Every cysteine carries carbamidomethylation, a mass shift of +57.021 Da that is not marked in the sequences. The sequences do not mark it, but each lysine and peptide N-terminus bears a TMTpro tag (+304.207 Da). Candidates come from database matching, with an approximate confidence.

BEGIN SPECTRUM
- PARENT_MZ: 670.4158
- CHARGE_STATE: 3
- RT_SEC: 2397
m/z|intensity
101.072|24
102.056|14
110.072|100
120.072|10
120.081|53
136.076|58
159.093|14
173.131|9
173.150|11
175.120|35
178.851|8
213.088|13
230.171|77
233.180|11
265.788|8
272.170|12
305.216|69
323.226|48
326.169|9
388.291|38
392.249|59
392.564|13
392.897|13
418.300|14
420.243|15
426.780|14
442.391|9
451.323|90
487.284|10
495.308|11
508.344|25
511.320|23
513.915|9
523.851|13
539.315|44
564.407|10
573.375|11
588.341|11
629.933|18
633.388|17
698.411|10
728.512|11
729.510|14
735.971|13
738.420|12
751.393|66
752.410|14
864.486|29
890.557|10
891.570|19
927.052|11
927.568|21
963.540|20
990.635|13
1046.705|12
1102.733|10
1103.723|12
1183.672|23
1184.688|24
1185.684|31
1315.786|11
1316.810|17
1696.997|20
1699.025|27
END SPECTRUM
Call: SFPDIVYKK, probability 99%
Molecular formula: C77[13C]21H156N14[15N]6O23; Calculated mass: 2008.2179 Da; Cleavages seen: 6 of 8; Protein: Dihydropyrimidinase-related protein 5 (Dpysl5, Q9EQF6); Observed mass: 2008.226 Da
Fragment ions:
451.323	y1
1046.705	y3
523.851	y3++
573.375	y4++
629.933	y5++
735.971	y7++
392.249	b1
539.315	b2
751.393	b4
864.486	b5
963.540	b6
511.320	a2
120.081	immonium F
136.076	immonium Y
305.216	whole tag

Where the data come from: Sample organism: Mus musculus. Chronic restraint stress was used to model depression in mice, and proteins of the medial prefrontal cortex were compared between stressed and control mice by TMT-labelled quantitative proteomics. Differential proteins were analysed for functional enrichment, pointing to synaptic function, autophagy and Wnt2b/beta-catenin signalling. Experimental condition: material: medial prefrontal cortex. The proteins had been digested by trypsin. Spectra were acquired on Orbitrap Fusion Lumos.